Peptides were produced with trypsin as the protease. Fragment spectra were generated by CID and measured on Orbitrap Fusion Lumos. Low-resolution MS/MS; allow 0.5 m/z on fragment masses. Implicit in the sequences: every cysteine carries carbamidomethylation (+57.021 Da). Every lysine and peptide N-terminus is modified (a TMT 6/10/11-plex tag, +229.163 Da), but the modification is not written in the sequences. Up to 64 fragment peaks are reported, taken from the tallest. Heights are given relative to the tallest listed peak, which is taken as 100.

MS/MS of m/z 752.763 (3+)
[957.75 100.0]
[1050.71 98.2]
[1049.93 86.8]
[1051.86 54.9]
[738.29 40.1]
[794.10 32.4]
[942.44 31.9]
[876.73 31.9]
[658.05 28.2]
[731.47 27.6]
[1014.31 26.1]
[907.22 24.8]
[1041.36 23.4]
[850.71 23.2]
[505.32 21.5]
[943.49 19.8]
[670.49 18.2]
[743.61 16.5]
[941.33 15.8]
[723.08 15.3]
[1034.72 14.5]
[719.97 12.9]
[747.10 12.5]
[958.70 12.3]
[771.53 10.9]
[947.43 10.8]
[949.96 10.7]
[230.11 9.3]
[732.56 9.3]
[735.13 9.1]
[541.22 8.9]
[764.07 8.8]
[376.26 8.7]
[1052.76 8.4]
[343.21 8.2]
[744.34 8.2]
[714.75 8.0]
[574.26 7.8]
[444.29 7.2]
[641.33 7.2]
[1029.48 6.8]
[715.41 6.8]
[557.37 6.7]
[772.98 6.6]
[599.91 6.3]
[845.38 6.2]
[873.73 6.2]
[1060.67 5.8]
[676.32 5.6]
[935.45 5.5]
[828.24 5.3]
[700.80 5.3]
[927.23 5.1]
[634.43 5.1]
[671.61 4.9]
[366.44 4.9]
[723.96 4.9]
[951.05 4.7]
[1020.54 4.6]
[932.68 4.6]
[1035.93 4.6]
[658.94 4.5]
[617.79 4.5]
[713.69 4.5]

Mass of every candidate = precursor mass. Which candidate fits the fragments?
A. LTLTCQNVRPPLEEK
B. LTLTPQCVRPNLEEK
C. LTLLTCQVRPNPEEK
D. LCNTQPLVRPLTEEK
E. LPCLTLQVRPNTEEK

Candidate C: LTLLTCQVRPNPEEK.

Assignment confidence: 99%
Peak identities: {"b1": 343.21, "y1": 376.26, "b2": 444.29, "y2": 505.32, "b3": 557.37, "y3": 634.43, "b9^2": 658.05, "b4": 670.49, "b4 iso1": 671.61, "y4": 731.47, "y4 iso1": 732.56, "y10^2": 743.61, "p-18^3": 747.10, "b5": 771.53, "y11^2": 794.10, "y5": 845.38, "y12^2": 850.71, "b13^2": 876.73, "y13^2": 907.22, "b14^2": 941.33, "y6": 942.44, "y6 iso1": 943.49, "y14^2": 957.75}